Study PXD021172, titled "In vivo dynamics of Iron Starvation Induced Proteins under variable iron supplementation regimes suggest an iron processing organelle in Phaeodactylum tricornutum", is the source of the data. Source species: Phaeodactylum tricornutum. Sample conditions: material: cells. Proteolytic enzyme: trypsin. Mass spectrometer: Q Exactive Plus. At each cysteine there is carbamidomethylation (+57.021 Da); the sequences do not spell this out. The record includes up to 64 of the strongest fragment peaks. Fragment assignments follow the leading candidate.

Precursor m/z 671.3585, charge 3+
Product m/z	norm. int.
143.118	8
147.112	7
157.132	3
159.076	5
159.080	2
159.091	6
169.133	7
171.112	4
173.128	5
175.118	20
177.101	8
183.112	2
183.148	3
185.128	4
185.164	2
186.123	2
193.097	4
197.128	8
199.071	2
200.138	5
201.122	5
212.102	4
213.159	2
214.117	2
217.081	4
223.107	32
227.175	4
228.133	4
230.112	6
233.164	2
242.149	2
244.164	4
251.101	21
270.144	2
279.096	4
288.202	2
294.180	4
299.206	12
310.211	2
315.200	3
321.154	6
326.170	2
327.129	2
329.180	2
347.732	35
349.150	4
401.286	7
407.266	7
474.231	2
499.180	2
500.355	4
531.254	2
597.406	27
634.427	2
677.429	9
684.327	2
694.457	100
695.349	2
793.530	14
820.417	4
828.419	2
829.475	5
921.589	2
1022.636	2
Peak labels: 175.118 y1, 288.202 y2, 401.286 y3, 500.355 y4, 597.406 y5, 299.206 y5(2+), 694.457 y6, 347.732 y6(2+), 793.530 y7, 921.589 y8, 1022.636 y9, 251.101 b2, 677.429 y6-NH3, 474.231 b5-H2O, 531.254 b6-H2O, 223.107 a2, 143.118 IG-CO internal, 169.133 VP-CO internal, 171.112 IG internal, 185.164 VI-CO internal, 197.128 VP internal, 199.071 DT-H2O internal, 200.138 QV-CO internal, 212.102 TQ-H2O internal, 213.159 VI internal, 217.081 DT internal, 227.175 IL internal, 228.133 QV internal, 230.112 TQ internal, 242.149 IGA internal, 279.096 YD internal, 294.180 VPP internal, 310.211 PVI internal, 329.180 TQV internal, 349.150 GAGY internal, 407.266 PPVI internal, 499.180 GYYD internal
Likeliest peptide: SYIGAGYYDTQVPPVILR [0.90]
PTMs: none
Molecular formula: C94H142N22O27
Calculated mass: 2011.0415 Da
Backbone bonds with an ion: 10 of 17
Source protein: Glycine cleavage system P protein (GDCP, B7G5Z8)
Position in protein: 106-123